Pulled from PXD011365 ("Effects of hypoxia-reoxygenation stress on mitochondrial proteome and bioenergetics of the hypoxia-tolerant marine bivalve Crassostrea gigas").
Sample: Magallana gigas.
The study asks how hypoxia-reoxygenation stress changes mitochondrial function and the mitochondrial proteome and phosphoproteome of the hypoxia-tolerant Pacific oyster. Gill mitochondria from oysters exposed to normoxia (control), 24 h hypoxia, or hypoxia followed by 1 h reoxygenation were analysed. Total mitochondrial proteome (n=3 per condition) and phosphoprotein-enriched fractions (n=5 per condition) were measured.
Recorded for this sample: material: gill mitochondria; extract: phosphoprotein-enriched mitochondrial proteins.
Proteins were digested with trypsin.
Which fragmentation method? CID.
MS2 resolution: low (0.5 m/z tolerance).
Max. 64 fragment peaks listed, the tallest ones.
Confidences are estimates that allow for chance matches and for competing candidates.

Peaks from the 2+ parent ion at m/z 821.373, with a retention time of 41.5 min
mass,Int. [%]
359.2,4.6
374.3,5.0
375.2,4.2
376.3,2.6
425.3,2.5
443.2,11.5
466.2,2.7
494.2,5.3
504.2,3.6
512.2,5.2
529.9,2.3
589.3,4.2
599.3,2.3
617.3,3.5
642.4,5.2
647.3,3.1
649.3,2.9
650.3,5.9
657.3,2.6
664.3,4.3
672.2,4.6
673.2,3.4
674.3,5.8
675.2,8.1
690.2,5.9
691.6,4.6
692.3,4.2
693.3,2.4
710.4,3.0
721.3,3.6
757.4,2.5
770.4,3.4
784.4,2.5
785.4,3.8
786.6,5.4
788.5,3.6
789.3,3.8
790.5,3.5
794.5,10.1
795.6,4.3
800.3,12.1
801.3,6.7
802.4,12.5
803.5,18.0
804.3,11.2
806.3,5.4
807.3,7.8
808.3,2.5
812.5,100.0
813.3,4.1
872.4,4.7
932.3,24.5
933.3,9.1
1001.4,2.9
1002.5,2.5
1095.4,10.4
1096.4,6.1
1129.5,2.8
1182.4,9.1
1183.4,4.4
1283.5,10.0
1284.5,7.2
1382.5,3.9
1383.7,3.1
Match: QMVTSYNPGC[+57.0215]QTQK (99%)
Theoretical neutral mass: 1640.7287 Da | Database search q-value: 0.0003 | Measured neutral mass: 1640.731 Da
Fragment assignments: 443.2: b4-NH3, 504.2: y4, 647.3: y5-NH3, 664.3: y5, 692.3: b6-H2O, 710.4: b6, 721.3: y6, 800.3: y7-H2O, 806.3: b7-H2O, 807.3: b7-NH3, 808.3: b7-NH3 13C, 812.5: prec-H2O++, 932.3: y8, 933.3: y8 13C, 1095.4: y9, 1096.4: y9 13C, 1182.4: y10, 1183.4: y10 13C, 1283.5: y11, 1284.5: y11 13C, 1382.5: y12, 1383.7: y12 13C